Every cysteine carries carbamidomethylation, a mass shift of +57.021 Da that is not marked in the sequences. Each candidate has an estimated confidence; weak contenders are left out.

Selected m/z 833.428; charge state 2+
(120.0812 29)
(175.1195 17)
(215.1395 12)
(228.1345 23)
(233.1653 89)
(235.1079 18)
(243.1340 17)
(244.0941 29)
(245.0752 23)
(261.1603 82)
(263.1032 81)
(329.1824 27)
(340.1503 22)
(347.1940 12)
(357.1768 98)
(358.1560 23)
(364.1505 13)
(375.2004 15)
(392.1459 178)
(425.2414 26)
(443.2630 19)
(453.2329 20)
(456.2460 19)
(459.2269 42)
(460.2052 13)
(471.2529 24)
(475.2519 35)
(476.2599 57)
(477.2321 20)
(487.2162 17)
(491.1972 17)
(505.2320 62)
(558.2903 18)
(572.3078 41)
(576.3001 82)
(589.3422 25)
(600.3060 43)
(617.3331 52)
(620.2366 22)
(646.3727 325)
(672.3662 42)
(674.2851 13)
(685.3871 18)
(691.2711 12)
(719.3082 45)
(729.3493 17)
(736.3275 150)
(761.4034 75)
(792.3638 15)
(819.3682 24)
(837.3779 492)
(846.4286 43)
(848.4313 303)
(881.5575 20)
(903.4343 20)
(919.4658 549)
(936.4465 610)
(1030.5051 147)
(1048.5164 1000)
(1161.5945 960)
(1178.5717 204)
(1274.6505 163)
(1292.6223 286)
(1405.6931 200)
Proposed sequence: LFLNEIVTCTQEAK [almost certain, 99%]
Modified residues: only the fixed ones; Chemical formula: C73H120N18O24S; Explained intensity: 36%; Bonds covered: 10 of 13; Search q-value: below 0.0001; Residues whose order the peaks leave open: L1-F2, E12-K14
Peaks accounted for: 120.0812 = immonium F, 233.1653 = a2, 261.1603 = b2, 329.1824 = y3-H2O, 347.1940 = y3, 357.1768 = LNE internal, 375.2004 = FLN internal, 456.2460 = NEIV internal, 475.2519 = y4, 558.2903 = y5-H2O, 576.3001 = y5, 600.3060 = b5-NH3, 617.3331 = b5, 719.3082 = y6-NH3, 736.3275 = y6, 819.3682 = y7-H2O, 837.3779 = y7, 936.4465 = y8, 1178.5717 = y10, 1292.6223 = y11, 1405.6931 = y12
Looks chimeric with: FDEILEASDGIMVAR (2+, m/z 833.42): 175.1195 = y1, 263.1032 = b2, 392.1459 = b3, 505.2320 = b4, 646.3727 = y6, 761.4034 = y7, 848.4313 = y8, 919.4658 = y9, 1048.5164 = y10, 1161.5945 = y11

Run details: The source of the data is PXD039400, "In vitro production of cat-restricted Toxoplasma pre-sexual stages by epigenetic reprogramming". The study's record names Homo sapiens and Toxoplasma gondii RH. Sample conditions: strain: RH AP2XII-1 mAID / AP2XI-2 mAID; material: infected human foreskin fibroblast cells; genotype: AP2XII-1 and AP2XI-2 conditional double knockdown (auxin-inducible degron); treatment: indole-3-acetic acid (AP2 depletion); time: 48 h; medium: DMEM with 10% fetal bovine serum. The peptides come from proteins digested with trypsin. Tandem mass spectra were obtained on Q Exactive HF.